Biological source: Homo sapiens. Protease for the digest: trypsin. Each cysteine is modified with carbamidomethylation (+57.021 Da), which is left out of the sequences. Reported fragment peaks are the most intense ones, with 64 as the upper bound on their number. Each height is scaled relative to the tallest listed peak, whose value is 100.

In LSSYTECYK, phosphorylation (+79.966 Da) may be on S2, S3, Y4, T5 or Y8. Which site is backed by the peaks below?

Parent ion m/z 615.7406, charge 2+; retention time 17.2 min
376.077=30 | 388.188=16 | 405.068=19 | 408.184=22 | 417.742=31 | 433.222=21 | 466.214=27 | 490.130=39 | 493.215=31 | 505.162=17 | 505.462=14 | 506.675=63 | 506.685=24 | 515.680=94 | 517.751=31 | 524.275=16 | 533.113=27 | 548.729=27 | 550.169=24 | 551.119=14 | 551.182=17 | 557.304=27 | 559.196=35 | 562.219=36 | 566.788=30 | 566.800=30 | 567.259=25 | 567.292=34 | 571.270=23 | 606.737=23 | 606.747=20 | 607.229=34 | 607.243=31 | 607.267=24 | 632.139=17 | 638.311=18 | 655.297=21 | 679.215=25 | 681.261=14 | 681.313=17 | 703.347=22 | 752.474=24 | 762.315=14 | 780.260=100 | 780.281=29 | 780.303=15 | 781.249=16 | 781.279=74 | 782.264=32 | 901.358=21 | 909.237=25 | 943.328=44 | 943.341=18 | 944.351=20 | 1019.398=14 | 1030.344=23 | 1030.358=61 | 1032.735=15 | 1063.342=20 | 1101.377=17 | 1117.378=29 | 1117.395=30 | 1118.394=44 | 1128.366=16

Site = Y8; peptide = LSSYTECY[Phospho]K. What is seen for y3 at 550.169, y4 at 679.215 and b6 at 681.313 fits Y8 and does not fit T5. The ions y3 at 550.169, y4 at 679.215 and y5 at 780.260 fit Y8 and not Y4. The assignment to Y8 agrees with y4 at 679.215, y5 at 780.260 and y6 at 943.328, while the assignment to S3 does not.

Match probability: 0.99
Fragment assignments: 780.260 (y5), 515.680 (y7 2+), 506.675 (y7-H2O 2+), 1030.358 (y7), 943.328 (y6), 559.196 (y8 2+), 607.229 (parent-NH3 2+), 607.243 (parent-H2O 2+ iso1), 1117.395 (y8), 533.113 (ECY[Phospho] internal), 679.215 (y4), 550.169 (y3), 606.737 (parent-H2O 2+), 681.313 (b6)